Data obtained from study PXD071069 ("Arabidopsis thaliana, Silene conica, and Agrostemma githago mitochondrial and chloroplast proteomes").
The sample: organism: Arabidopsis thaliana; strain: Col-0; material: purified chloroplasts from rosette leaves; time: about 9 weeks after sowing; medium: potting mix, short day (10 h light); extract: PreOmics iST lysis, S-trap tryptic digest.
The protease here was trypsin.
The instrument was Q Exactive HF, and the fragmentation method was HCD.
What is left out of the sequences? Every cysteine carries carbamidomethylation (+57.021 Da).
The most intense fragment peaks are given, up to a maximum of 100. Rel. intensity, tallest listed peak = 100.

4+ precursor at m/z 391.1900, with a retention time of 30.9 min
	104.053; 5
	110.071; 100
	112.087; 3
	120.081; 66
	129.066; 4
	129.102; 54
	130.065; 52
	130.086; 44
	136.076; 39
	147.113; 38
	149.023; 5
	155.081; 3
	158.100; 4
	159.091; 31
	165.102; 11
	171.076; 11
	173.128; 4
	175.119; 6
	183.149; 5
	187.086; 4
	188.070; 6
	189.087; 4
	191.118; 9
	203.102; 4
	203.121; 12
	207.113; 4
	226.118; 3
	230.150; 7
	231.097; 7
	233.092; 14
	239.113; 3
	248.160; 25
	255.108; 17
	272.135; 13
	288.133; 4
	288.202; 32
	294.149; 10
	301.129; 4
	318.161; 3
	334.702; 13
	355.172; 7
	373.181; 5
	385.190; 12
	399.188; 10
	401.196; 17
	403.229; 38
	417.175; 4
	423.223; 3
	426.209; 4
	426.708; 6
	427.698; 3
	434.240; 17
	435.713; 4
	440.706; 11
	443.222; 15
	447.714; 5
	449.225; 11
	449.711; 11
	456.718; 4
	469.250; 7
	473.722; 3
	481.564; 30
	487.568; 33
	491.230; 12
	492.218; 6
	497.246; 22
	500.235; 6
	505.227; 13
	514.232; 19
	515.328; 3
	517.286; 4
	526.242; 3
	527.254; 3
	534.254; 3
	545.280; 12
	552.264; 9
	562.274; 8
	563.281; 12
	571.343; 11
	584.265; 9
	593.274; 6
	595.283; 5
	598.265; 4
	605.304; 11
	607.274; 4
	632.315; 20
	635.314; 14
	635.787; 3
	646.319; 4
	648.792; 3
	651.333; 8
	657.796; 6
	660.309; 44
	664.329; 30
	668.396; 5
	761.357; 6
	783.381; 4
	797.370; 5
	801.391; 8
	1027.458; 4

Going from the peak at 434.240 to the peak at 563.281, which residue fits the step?
The spacing comes out at 129.041. That corresponds to glutamate (E), residue mass 129.043.

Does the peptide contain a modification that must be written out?
No modification to report.

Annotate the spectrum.
imm H = 110.071; y1-H2O = 129.102; y1-NH3 = 130.086; imm Y = 136.076; y1 = 147.113; y12+++ = 487.568; imm W = 159.091; y5 = 664.329; y2 = 248.160; y6++ = 401.196; y3 = 434.240; b9-H2O++ = 491.230; y4 = 563.281; b8-H2O++ = 440.706; y11+++ = 449.225; b8++ = 449.711; y6 = 801.391; b3-H2O = 355.172; y2-H2O = 230.150; b11++ = 657.796; b9++ = 500.235; b7 = 761.357; b3 = 373.181; y10++ = 595.283; y6-H2O = 783.381; a2 = 189.087; internal TEW = 417.175; y5-H2O = 646.319; internal DRPG = 426.209; y7-H2O++ = 473.722; b5 = 527.254; b11-H2O++ = 648.792; internal PGA = 226.118; imm R-NH3 = 112.087; internal PGAYH = 526.242

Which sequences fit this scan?
TDRPGAYHTEWTK 99%

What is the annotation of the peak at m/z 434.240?
Peak m/z 434.240 -> y3: the last 3 residues (WTK), charge 1+.